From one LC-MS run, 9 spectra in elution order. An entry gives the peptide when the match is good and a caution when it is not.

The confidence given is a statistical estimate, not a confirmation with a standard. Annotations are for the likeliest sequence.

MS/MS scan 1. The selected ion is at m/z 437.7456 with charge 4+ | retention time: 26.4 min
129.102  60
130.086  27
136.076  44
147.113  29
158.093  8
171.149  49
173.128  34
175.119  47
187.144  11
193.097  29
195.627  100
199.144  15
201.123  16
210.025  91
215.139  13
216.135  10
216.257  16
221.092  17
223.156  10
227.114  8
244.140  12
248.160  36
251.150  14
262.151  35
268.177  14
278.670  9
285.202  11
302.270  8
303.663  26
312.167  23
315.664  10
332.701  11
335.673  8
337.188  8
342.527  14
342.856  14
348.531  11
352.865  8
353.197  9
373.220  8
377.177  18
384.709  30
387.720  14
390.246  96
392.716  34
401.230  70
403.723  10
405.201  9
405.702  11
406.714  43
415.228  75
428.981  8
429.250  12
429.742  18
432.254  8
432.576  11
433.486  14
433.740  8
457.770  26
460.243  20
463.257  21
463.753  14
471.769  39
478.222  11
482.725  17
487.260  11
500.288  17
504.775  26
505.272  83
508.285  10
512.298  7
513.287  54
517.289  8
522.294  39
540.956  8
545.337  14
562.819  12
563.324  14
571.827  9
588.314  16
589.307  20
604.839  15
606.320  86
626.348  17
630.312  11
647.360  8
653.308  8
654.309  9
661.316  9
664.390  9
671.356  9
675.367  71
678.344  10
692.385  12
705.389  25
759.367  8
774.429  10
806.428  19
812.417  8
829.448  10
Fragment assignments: 129.102 (y1-H2O), 130.086 (y1-NH3), 136.076 (immonium Y), 147.113 (y1), 173.128 (internal TV-CO), 187.144 (internal LT-CO), 195.627 (y3 2+), 201.123 (internal TV), 215.139 (internal LT), 223.156 (internal HL-CO), 244.140 (internal SR), 251.150 (internal HL), 268.177 (b2-NH3), 285.202 (b2), 303.663 (y5 2+), 348.531 (b8 3+), 352.865 (y9 3+), 353.197 (y6 2+), 373.220 (y3-NH3), 390.246 (y3), 401.230 (internal RPF), 403.723 (y7 2+), 406.714 (b6-NH3 2+), 415.228 (b6 2+), 433.486 (parent-NH3 4+), 433.740 (parent-NH3 4+ M+1), 463.257 (b7-NH3 2+), 471.769 (b7 2+), 512.298 (b4-NH3), 513.287 (b8-H2O 2+), 522.294 (b8 2+), 562.819 (b9-H2O 2+), 563.324 (b9-H2O 2+ M+1), 571.827 (b9 2+), 588.314 (y5-H2O), 606.320 (y5), 664.390 (a5), 671.356 (b11-NH3 2+), 675.367 (b5-NH3), 692.385 (b5), 705.389 (y6), 812.417 (b6-NH3), 829.448 (b6)
Candidates:
  KRPFYHLTVSD(+14.02)SRK | likely
  KRPFYHLTVSDSR(+14.02)K | unlikely
Same sequence; the site is what is uncertain.

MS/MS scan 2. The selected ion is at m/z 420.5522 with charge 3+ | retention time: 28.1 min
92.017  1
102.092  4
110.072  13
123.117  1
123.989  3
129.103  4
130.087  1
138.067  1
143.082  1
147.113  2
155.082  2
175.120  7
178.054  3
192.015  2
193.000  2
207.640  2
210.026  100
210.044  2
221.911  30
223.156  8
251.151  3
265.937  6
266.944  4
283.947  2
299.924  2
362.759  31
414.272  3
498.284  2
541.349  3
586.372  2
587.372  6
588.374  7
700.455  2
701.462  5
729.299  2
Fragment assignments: 129.103 (y1-H2O), 130.087 (y1-NH3), 147.113 (y1), 207.640 (y4 2+), 414.272 (y4), 729.299 (b7-H2O)
Candidates:
  EAAM(+15.99)RGDVPGLK | possible

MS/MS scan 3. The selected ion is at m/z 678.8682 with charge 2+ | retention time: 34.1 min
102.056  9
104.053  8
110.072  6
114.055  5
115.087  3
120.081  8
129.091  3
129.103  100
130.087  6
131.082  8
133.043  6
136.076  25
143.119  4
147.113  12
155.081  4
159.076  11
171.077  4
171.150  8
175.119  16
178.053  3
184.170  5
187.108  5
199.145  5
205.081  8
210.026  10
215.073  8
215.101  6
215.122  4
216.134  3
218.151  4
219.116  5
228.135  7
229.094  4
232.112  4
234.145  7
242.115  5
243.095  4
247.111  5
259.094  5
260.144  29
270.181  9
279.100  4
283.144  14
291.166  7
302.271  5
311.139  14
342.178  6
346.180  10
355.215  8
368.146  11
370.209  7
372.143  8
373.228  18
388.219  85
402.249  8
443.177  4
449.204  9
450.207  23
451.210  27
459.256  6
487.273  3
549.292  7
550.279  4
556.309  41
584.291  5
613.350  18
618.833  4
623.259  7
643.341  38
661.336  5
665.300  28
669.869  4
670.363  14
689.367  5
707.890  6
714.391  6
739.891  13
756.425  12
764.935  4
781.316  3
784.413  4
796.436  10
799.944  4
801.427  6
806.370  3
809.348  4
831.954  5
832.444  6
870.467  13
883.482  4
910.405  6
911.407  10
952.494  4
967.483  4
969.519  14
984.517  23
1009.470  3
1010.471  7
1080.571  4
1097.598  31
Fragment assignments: 104.053 (immonium M), 129.103 (y1-H2O), 130.087 (y1-NH3), 147.113 (y1), 155.081 (internal PG), 216.134 (y2-H2O), 228.135 (internal LN), 229.094 (internal NN), 234.145 (y2), 242.115 (internal PGS), 260.144 (b2), 291.166 (y3), 342.178 (internal LNN), 355.215 (b3-H2O), 370.209 (y4-H2O), 373.228 (b3), 388.219 (y4), 459.256 (y5), 487.273 (b4), 556.309 (y6), 584.291 (b5-NH3), 613.350 (y12 2+), 643.341 (y7), 669.869 (parent-H2O 2+), 670.363 (parent-NH3 2+), 714.391 (b6), 756.425 (y8), 801.427 (b7), 870.467 (y9), 952.494 (b9-NH3), 967.483 (y10-NH3), 969.519 (b9), 984.517 (y10), 1080.571 (y11-NH3), 1097.598 (y11)
Candidates:
  MKLNNLSPAPGSK | confident
Monoisotopic mass: 1355.7231 Da; Mass error: -0.9 ppm; Matched intensity: 53%

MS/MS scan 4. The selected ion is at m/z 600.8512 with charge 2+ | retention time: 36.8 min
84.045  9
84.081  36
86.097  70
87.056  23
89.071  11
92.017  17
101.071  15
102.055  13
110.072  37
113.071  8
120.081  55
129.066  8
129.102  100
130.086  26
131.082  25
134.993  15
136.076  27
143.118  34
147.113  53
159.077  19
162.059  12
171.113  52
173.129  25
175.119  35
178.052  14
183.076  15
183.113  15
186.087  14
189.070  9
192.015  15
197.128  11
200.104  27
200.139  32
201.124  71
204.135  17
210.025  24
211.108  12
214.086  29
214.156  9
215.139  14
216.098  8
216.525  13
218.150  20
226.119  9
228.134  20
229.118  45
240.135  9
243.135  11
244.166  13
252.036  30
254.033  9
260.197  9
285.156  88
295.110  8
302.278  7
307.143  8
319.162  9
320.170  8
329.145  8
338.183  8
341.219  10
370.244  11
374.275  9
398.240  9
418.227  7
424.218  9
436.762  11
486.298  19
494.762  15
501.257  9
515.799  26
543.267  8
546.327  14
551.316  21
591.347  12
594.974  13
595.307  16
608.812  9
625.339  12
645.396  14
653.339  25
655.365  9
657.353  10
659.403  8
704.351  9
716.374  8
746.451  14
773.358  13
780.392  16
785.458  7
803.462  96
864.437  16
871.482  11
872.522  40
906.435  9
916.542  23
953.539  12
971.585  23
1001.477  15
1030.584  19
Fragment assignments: 84.081 (immonium K-NH3), 86.097 (immonium L/I), 87.056 (immonium N), 129.102 (y1-H2O), 130.086 (y1-NH3), 143.118 (a2), 147.113 (y1), 171.113 (b2), 285.156 (b3), 370.244 (a4), 374.275 (y3), 398.240 (b4), 515.799 (y10 2+), 546.327 (y5), 551.316 (y11 2+), 659.403 (y6), 746.451 (y7), 785.458 (y8-H2O), 803.462 (y8), 916.542 (y9), 1030.584 (y10)
Candidates:
  VANLGSLGDKVK | confident
Monoisotopic mass: 1199.6874 Da; Mass error: +0.4 ppm; Matched intensity: 36%

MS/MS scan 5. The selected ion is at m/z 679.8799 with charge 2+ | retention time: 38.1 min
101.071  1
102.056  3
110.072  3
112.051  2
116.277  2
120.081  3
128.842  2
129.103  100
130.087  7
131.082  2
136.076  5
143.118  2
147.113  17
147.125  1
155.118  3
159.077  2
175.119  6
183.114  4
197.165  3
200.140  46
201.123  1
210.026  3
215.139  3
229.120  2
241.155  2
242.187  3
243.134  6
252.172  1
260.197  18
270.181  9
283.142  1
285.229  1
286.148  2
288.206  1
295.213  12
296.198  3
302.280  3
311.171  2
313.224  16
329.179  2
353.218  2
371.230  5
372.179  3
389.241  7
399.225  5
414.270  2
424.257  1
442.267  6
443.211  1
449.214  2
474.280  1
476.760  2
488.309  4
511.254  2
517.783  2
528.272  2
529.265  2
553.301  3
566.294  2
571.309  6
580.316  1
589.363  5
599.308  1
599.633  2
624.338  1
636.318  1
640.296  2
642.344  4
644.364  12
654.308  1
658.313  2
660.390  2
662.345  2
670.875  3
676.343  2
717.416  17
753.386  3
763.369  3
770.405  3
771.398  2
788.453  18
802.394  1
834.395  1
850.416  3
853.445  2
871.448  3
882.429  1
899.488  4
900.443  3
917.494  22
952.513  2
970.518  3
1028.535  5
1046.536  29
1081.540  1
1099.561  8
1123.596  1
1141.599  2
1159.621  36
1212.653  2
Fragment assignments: 102.056 (immonium E), 129.103 (y1-H2O), 130.087 (y1-NH3), 147.113 (y1), 183.114 (b2-H2O), 200.140 (y2-H2O), 201.123 (b2), 313.224 (y3-H2O), 353.218 (b4-H2O), 371.230 (b4), 414.270 (a5), 424.257 (b5-H2O), 442.267 (b5), 553.301 (b6-H2O), 571.309 (b6), 624.338 (b7-H2O), 642.344 (b7), 670.875 (parent-H2O 2+), 717.416 (y7), 788.453 (y8), 899.488 (y9-H2O), 917.494 (y9), 970.518 (y10-H2O), 1028.535 (b11), 1123.596 (b12-H2O), 1141.599 (b12), 1212.653 (b13)
Candidates:
  SIGIAEADTAVIAK | likely

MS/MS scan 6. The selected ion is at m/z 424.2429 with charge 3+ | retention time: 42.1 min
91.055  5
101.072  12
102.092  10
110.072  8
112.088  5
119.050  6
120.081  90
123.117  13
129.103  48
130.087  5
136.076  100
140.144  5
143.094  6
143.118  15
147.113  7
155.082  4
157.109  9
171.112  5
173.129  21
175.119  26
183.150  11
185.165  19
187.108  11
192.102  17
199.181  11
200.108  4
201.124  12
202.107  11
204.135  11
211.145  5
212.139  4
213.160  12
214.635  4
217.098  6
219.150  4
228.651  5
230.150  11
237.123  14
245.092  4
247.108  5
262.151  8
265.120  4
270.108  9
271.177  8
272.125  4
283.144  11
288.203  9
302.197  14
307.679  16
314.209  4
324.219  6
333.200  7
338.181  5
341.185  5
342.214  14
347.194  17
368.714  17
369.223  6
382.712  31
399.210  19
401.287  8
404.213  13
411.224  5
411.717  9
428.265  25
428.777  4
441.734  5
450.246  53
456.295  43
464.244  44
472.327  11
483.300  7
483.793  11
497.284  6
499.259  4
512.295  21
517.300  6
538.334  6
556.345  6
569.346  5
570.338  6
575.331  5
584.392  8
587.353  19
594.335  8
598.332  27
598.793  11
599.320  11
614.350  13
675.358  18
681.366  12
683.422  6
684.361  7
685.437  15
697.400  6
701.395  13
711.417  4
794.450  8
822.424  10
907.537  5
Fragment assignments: 110.072 (immonium H), 129.103 (y1-H2O), 130.087 (y1-NH3), 136.076 (immonium Y), 147.113 (y1), 237.123 (a2), 247.108 (b2-H2O), 265.120 (b2), 341.185 (y6 2+), 342.214 (y3-H2O), 497.284 (y4), 594.335 (y5), 681.366 (y6), 794.450 (y7), 907.537 (y8)
Candidates:
  YTVLISPHVNK | probable
Monoisotopic mass: 1269.7081 Da; Mass error: -1.0 ppm; Matched intensity: 19%
Likely co-fragmented peptide: VLRDNIQGITKPAIR [z=4] - 175.119 (y1), 213.160 (b2), 288.203 (y2), 456.295 (y4), 584.392 (y5), 598.332 (b5), 685.437 (y6), 711.417 (b6)

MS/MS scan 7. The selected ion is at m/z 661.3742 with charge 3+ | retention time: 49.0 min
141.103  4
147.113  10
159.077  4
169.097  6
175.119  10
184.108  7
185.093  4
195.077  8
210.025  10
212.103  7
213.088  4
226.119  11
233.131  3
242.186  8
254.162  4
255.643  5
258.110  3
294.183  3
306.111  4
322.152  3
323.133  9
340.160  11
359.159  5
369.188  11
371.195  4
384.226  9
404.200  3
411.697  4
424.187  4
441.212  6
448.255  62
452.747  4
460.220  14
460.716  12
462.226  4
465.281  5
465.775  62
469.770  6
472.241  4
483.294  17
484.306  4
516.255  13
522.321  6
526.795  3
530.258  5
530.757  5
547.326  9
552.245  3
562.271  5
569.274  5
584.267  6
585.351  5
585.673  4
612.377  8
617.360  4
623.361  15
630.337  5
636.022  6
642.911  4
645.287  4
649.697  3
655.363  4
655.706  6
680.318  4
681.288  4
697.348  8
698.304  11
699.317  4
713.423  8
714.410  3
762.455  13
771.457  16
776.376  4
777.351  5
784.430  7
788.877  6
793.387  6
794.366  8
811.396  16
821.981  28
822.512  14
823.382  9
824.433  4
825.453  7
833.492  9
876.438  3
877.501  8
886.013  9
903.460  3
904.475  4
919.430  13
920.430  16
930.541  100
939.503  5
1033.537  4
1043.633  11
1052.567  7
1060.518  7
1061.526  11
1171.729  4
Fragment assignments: 141.103 (internal PA-CO), 147.113 (y1), 159.077 (internal TG), 169.097 (internal PA), 184.108 (a2), 195.077 (b2-NH3), 212.103 (b2), 226.119 (internal PQ), 242.186 (internal IK), 258.110 (internal GAE), 294.183 (y2), 322.152 (b3-H2O), 323.133 (b3-NH3), 340.160 (b3), 359.159 (internal TGAE), 371.195 (internal GAEI), 384.226 (internal PASK), 424.187 (b4-NH3), 441.212 (b4), 448.255 (y4), 465.775 (y9 2+), 483.294 (internal PASKV), 522.321 (y10 2+), 526.795 (b10 2+), 547.326 (y5), 552.245 (b6-NH3), 569.274 (b6), 584.267 (internal PQTGAE), 623.361 (y18 3+), 642.911 (y12 2+), 655.363 (parent-H2O 3+), 655.706 (parent-NH3 3+), 681.288 (b7-NH3), 698.304 (b7), 762.455 (y7), 771.457 (y15 2+), 793.387 (b8-H2O), 794.366 (b8-NH3), 811.396 (b8), 821.981 (y16 2+), 833.492 (y8), 877.501 (y17-NH3 2+), 886.013 (y17 2+), 930.541 (y9), 939.503 (b9), 1043.633 (y10), 1052.567 (b10), 1171.729 (y11)
Candidates:
  NPQTGAEIKIPASKVPGFK | confident
Monoisotopic mass: 1981.0997 Da; Mass error: +0.6 ppm; Matched intensity: 64%

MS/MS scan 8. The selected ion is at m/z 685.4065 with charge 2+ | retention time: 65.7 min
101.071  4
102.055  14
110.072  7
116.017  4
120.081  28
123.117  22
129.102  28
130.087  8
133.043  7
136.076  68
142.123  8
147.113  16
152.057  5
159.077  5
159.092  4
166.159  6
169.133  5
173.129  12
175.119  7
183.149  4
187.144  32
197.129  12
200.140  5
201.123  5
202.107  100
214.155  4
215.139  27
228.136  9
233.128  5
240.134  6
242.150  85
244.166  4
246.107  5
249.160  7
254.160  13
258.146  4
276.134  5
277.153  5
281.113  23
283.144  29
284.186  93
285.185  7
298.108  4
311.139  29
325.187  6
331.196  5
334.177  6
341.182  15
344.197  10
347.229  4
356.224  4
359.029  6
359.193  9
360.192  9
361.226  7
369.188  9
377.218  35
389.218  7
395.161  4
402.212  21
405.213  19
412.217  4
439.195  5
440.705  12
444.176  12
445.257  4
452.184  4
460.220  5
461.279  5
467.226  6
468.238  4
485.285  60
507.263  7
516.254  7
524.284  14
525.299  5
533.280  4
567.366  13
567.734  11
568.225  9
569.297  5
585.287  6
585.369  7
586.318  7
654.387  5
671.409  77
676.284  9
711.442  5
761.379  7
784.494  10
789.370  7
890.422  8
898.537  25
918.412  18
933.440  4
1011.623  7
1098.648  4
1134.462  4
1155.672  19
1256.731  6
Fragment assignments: 129.102 (y1-H2O), 130.087 (y1-NH3), 147.113 (y1), 187.144 (a2), 197.129 (b2-H2O), 215.139 (b2), 240.134 (internal GSL-H2O), 244.166 (a3), 246.107 (internal TGS), 258.146 (internal GSL), 325.187 (internal NIP), 331.196 (a4), 341.182 (b4-H2O), 347.229 (y3), 359.193 (b4), 412.217 (internal PLNS), 569.297 (b6-NH3), 586.318 (b6), 654.387 (y6-NH3), 671.409 (y6), 784.494 (y7), 898.537 (y8), 1011.623 (y9), 1098.648 (y10), 1155.672 (y11), 1256.731 (y12)
Candidates:
  ITGSLNIPLNSLK | confident
Monoisotopic mass: 1368.7977 Da; Mass error: +0.6 ppm; Matched intensity: 25%

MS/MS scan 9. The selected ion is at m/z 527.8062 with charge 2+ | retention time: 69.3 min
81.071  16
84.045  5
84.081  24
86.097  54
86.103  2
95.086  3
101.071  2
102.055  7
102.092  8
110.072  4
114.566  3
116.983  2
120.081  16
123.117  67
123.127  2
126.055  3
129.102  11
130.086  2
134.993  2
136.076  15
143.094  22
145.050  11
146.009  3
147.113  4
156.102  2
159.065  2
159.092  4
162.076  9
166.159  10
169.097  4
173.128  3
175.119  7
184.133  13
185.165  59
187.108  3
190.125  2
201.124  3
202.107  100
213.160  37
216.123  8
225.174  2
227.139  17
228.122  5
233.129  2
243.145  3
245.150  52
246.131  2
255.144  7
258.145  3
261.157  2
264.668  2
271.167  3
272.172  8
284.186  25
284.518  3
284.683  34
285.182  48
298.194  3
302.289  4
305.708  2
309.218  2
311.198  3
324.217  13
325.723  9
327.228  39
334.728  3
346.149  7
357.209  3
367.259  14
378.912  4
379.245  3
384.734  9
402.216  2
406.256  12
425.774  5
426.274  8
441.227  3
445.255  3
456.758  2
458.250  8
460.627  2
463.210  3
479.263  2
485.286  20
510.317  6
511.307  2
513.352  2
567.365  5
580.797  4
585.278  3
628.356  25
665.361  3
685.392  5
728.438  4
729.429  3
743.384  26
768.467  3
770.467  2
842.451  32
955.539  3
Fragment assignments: 86.097 (immonium L/I), 159.092 (immonium W), 175.119 (y1), 185.165 (a2), 213.160 (b2), 255.144 (y2-NH3), 272.172 (y2), 441.227 (y3-NH3), 458.250 (y3), 628.356 (y5), 743.384 (y6), 842.451 (y7), 955.539 (y8)
Candidates:
  VLVDGLWPR | confident
Monoisotopic mass: 1053.5971 Da; Mass error: +0.7 ppm; Matched intensity: 25%

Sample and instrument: Protease for the digest: trypsin. Acquisition: HCD on Q Exactive HF-X.